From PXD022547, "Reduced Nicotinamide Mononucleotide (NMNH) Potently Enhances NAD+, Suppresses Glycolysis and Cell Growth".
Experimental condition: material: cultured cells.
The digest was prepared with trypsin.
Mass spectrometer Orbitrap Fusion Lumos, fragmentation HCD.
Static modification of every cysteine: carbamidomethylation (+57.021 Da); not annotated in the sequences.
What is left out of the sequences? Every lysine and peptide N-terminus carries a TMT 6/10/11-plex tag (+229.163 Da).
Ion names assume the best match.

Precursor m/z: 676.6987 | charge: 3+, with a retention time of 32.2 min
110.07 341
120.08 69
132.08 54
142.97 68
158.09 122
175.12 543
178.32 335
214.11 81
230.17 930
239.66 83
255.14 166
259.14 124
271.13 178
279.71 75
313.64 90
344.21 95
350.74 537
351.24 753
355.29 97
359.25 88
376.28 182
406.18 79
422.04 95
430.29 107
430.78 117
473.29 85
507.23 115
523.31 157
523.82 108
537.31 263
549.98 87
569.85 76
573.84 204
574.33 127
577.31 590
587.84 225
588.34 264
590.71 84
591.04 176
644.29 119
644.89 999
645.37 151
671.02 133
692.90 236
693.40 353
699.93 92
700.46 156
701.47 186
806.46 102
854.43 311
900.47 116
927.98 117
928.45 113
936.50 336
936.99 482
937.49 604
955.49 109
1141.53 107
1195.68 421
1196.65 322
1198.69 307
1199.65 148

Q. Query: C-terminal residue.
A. Arginine [R].

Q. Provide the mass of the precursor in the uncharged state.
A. Multiplying (m/z − 1.00728) by 3 gives a neutral mass of 2027.074 Da.

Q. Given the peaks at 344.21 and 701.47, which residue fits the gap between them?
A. The residue matching the gap of 357.26 is lysine (K) with a TMT 6/10/11-plex tag, residue mass 357.26.

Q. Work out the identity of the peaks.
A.
| m/z | ion |
|---|---|
| 175.12 | y1 +R |
| 406.18 | y3 +AC |
| 507.23 | y4 +T |
| 644.29 | y5 +H |
| 854.43 | y7 +PL |
| 955.49 | y8 +T |
| 1141.53 | y10 +GE |
| 344.21 | b1 +N |
| 701.47 | b2 +K |
| 351.24 | b2^2+ |
| 537.31 | b5^2+ +WGE |
| 587.84 | b6^2+ +T |
| 692.90 | b8^2+ +PL |
| 158.09 | y1-NH3 |
| 313.64 | y5-H2O^2+ |
| 671.02 | precursor-NH3^3+ |
| 110.07 | immonium H |
| 230.17 | whole tag |
| 588.34 | b6^2+ M+1 |
| 693.40 | b8^2+ M+1 |

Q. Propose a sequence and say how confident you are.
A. NKWGETPLHTACR - very strong, 99%

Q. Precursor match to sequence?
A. Error in ppm: -1.7 (calculated m/z 676.6998).

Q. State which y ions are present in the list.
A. y1, y3, y4, y5, y7, y8 and y10.

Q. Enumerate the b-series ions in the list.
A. b1, b2, b5, b6 and b8.